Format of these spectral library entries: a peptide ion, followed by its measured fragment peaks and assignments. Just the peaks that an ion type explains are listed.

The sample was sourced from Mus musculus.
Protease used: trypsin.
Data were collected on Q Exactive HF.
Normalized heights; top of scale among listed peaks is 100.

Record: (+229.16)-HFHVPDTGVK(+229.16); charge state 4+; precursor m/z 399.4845
110.072 23 "imm H"
120.081 2 "imm F"
185.092 3 "int PD-CO"
213.088 8 "int PD"
230.171 20 "whole tag"
257.140 2 "int FH-CO"
274.104 6 "int DTG"
285.135 1 "int FH"
296.125 5 "int PDT-H2O"
314.135 3 "int PDT"
326.182 25 "b3^2"
339.235 4 "a1"
359.249 2 "y1-NH3"
367.230 21 "b1"
371.157 5 "int PDTG"
375.717 5 "b4^2"
376.276 100 "y1"
475.345 7 "y2"
486.304 5 "a2"
514.299 25 "b2"
532.367 4 "y3"
623.363 9 "a3"
651.358 27 "b3"
722.431 6 "a4"
750.427 7 "b4"
ID confidence: 0.99

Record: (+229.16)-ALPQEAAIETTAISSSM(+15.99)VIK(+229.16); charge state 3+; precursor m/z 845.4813
102.056 11 "imm E"
230.171 100 "whole tag"
301.208 10 "b1"
355.161 7 "int PQE"
376.276 97 "y1"
414.292 31 "b2"
489.361 36 "y2"
588.429 12 "y3"
639.403 12 "b4"
641.374 13 "y10^2"
671.466 7 "y4-CH4SO"
758.500 8 "y5-CH4SO"
768.447 16 "b5"
839.483 22 "b6"
910.522 50 "b7"
932.563 16 "y7-CH4SO"
1023.607 11 "b8"
1045.645 6 "y8-CH4SO"
ID confidence: 0.99

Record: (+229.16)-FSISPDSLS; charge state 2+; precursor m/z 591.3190
120.081 8 "imm F"
157.097 4 "int SP-CO"
185.092 13 "int SP"
201.124 11 "y2-H2O"
203.067 5 "int DS"
213.087 41 "int PD"
219.135 5 "y2"
230.170 50 "whole tag"
282.109 39 "int SPD-H2O"
288.156 4 "y3-H2O"
300.119 25 "int SPD"
349.244 12 "a1"
377.239 30 "b1"
436.276 11 "a2"
446.261 9 "b2-H2O"
464.271 83 "b2"
549.361 34 "a3"
559.346 14 "b3-H2O"
577.355 73 "b3"
636.393 19 "a4"
646.377 26 "b4-H2O"
664.388 100 "b4"
876.468 50 "b6"
935.510 7 "a7"
945.490 17 "b7-H2O"
963.498 9 "b7"
ID confidence: 0.99

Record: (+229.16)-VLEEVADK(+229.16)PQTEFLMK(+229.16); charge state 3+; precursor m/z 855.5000
101.072 3 "imm Q"
120.081 13 "imm F"
230.171 100 "whole tag"
301.244 14 "a1"
329.239 20 "b1"
376.276 31 "y1"
442.324 9 "b2"
507.318 10 "y2"
571.363 11 "b3"
620.403 6 "y3"
671.904 5 "b8^2"
672.412 6 "a4"
700.410 17 "b4"
767.471 7 "y4"
790.471 10 "y9^2"
799.478 8 "b5"
870.518 5 "b6"
899.506 4 "b12^2"
985.544 17 "b7"
997.562 6 "y6"
1204.670 4 "y8-H2O"
1222.675 10 "y8"
ID confidence: 0.90